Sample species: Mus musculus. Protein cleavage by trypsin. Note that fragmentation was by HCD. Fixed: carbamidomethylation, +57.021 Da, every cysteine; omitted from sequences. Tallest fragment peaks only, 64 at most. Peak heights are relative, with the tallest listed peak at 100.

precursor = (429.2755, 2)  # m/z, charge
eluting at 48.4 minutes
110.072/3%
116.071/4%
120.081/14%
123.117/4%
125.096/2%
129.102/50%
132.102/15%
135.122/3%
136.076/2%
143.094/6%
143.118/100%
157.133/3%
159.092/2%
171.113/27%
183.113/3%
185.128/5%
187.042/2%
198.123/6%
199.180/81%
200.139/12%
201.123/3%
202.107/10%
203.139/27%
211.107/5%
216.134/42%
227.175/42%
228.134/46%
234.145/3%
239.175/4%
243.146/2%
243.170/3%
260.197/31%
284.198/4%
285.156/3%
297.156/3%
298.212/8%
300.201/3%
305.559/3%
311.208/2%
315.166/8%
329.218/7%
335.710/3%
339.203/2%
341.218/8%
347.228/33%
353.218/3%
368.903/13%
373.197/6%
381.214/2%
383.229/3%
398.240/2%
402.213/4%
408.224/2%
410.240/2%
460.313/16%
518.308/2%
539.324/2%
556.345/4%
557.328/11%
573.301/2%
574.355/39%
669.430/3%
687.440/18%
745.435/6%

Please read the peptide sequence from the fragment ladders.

The 2+ precursor at m/z 429.2755 corresponds to a neutral mass of 856.536 Da.

Reading from the C-terminal end, the y series starts at water plus a proton (19.018):
y1 132.102: +113.084 = L/I
y2 260.197: +128.095 = K
y3 347.228: +87.031 = S
y4 460.313: +113.085 = L/I
y5 574.355: +114.042 = N
y6 687.440: +113.085 = L/I
From the last y ion to the whole peptide (MH+): 170.10 = perhaps A + V, or G + L/I (order unknown)

b ions in order from the N-terminus, measured from a proton (1.007):
b2 171.113: +170.106 = perhaps A + V, or G + L/I (order unknown)
b3 284.198: +113.085 = L/I
b4 398.240: +114.042 = N

Putting the steps together: (170.106 Da)LNLSKL. This is not a full sequence. I and L are not distinguished.

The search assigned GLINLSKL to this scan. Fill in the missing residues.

Gap 170.106 -> GL (170.106)
Calculated mass 856.538 Da; observed 856.536 Da.

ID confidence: very strong
Labelled peaks: 132.10 y1; 260.20 y2; 347.23 y3; 460.31 y4; 574.36 y5; 687.44 y6; 171.11 b2; 284.20 b3; 398.24 b4; 243.17 y2-NH3; 329.22 y3-H2O; 556.35 y5-H2O; 557.33 y5-NH3; 669.43 y6-H2O; 335.71 y6-NH3^2; 381.21 b4-NH3; 143.12 a2; 183.11 internal-LS-H2O; 198.12 internal-SK-H2O; 199.18 internal-LI-CO; 200.14 internal-IN-CO; 201.12 internal-LS; 216.13 internal-SK; 227.18 internal-LI; 228.13 internal-IN; 297.16 internal-NLS-H2O; 315.17 internal-NLS; 341.22 internal-LIN